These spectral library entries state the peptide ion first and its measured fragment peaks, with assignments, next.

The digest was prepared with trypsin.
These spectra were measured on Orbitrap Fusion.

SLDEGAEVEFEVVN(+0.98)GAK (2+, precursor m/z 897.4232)
147.113 13 y1
148.157 9
173.128 56 a2
173.452 88
199.417 11
201.123 27 b2
206.479 11
229.118 14 internal LD
245.077 33 internal DE
275.171 24 y3
302.097 27 internal DEG
316.151 29 b3
390.199 100 y4
403.598 13
425.215 14
483.562 11
483.649 20
484.204 16 b5-18
489.269 38 y5
499.255 15
535.403 11
555.246 29 b6-18
573.252 19 b6
577.275 17
588.336 23 y6
643.321 19
684.282 13 b7-18
690.341 12
704.337 15
715.652 13
717.376 19 y7
739.355 14
772.364 20
783.365 13
820.722 15
843.937 14
844.442 23
862.447 17
864.444 51 y8
901.477 25
947.429 25
993.488 92 y9
1000.459 18
1074.535 21 y10-18
1075.525 14 y10-17
1092.554 80 y10
1174.612 18
1221.601 42 y11
1292.633 14 y12
1293.630 14 y12+i
1349.664 39 y13
1350.629 18
Assignment confidence: 99%